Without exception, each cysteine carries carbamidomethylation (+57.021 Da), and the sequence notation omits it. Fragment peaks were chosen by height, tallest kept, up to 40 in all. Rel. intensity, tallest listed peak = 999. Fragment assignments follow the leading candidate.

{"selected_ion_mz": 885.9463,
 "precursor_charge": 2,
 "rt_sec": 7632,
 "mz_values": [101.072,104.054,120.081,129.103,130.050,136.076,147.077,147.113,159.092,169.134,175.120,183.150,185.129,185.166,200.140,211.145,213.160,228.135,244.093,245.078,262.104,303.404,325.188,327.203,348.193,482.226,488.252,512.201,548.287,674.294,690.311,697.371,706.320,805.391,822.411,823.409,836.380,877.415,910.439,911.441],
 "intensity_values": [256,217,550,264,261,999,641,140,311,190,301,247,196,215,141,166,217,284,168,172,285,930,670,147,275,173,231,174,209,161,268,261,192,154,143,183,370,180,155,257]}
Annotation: Imm-Q (101.072); Imm-F (120.081); y1-NH3+ (130.050); Imm-Y (136.076); y1+ (147.077); LP-CO internal (183.150); AL internal (185.129); a2+ (185.166); VQ-CO internal (200.140); LP internal (211.145); b2+ (213.160); VQ internal (228.135); y2-H2O+ (244.093); y2-NH3+ (245.078); y2+ (262.104); PVQ internal (325.188); b3+ (327.203); YAL internal (348.193); PVQY internal (488.252); y4+ (512.201); PVQYSD internal (690.311); b8-NH3+ (805.391); b8+ (822.411); y7+ (836.380)
Interpretation: IVNFGGYALPVQYSDQ, 90%
PTMs: none | Chemical formula: C82H119N19O25 | Theoretical neutral mass: 1769.8625 Da | Precursor error: +8.8 ppm | Share of listed intensity explained: 64% | Measured neutral mass: 1769.878 Da | Order not shown by the fragments: I1-V2, F4-A8, P10-Q12, Y13-S14

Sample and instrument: This sample is of Drosophila melanogaster origin. Proteins were cut into peptides with trypsin. Spectra were acquired by HCD fragmentation.